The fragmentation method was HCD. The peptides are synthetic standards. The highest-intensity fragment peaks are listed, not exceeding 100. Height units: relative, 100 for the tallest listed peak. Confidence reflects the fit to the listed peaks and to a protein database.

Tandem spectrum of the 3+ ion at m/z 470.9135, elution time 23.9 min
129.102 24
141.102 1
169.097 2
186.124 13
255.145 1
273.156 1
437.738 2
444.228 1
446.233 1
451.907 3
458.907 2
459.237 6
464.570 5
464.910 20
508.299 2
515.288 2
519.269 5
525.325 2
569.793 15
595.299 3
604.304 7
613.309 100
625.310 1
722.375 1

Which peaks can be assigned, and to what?
y9^2+ at 613.309, precursor-H2O^3+ at 464.910, y8^2+ at 569.793, b2 at 186.124, y9-H2O^2+ at 604.304, y7^2+ at 519.269, y10^3+ at 451.907, b2-NH3 at 169.097, y6^2+ at 437.738, y4 at 525.325, y4-NH3 at 508.299, b3 at 273.156, b3-H2O at 255.145

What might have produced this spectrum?
GKSTYYWPRPR
Reliability: 0.99
Other possibilities: none